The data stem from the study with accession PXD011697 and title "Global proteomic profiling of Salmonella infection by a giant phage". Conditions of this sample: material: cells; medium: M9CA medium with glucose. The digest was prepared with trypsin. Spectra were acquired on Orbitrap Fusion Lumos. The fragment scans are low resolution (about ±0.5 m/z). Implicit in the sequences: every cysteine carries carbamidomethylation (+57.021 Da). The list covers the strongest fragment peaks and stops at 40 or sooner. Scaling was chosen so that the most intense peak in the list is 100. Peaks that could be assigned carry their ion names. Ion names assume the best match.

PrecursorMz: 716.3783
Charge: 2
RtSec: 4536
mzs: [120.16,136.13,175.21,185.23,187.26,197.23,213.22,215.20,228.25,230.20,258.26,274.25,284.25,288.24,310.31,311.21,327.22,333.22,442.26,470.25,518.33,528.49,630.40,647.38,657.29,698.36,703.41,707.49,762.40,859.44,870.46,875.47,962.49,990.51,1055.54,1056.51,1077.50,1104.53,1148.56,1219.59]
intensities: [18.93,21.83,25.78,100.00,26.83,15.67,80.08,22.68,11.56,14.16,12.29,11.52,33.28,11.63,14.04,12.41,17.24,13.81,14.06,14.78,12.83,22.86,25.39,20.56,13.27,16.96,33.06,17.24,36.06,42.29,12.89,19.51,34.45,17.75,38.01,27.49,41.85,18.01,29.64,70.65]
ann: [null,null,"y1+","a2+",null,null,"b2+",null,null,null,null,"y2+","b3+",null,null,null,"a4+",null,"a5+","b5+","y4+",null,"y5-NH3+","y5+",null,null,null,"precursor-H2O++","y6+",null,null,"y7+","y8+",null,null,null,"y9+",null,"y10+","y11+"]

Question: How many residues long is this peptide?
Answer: 13 residues.

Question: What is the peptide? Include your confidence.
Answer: LVAADSLDEMLVR
Probability correct: 99%